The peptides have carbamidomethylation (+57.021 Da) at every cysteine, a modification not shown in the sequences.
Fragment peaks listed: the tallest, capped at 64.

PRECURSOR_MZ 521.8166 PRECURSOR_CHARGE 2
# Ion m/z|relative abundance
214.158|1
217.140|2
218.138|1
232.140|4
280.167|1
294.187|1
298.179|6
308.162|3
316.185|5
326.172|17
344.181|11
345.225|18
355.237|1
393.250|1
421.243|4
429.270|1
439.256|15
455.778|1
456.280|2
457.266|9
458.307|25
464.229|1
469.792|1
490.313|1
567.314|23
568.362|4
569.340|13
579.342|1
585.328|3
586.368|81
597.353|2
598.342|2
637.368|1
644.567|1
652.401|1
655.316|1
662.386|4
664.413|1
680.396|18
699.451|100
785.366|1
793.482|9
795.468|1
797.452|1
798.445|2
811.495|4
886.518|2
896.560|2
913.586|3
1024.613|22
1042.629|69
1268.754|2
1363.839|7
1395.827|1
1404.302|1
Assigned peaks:
y2	232.140
a2	316.185
b2-18	326.172
b2	344.181
y3	345.225
internal-IQL	355.237
a3	429.270
b3-18	439.256
internal-K[hydroxyisobutyryl]IQ	456.280
b3	457.266
y4	458.307
b4-18	567.314
y5-17	569.340
b4	585.328
y5	586.368
b5-18	680.396
y6	699.451
b6-18	793.482
b6	811.495
y7-17	896.560
y7	913.586
p	1042.629
Suggested sequence: EK[hydroxyisobutyryl]IQLLGR
How sure: highly likely, 90%
Modified residues: hydroxyisobutyrylation on K2
Formula: C46H83N13O14
Monoisotopic mass: 1041.6182 Da
Mass error: +0.4 ppm
Matched intensity: 83%
Backbone bonds with an ion: 6 of 7
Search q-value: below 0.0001
Protein match: Alpha-aminoadipic semialdehyde dehydrogenase (Aldh7a1, Q9DBF1)

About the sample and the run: Derived from Mus musculus. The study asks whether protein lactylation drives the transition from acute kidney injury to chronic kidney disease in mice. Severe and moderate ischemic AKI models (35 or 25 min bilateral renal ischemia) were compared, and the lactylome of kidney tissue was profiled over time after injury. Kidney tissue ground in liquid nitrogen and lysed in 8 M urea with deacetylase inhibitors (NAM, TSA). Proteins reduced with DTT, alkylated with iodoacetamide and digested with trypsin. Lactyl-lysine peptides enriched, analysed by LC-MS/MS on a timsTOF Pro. The protein sample was treated with trypsin for digestion. Instrument = timsTOF Pro. Where isotope peaks gave a fragment's charge, it was converted to its singly charged m/z.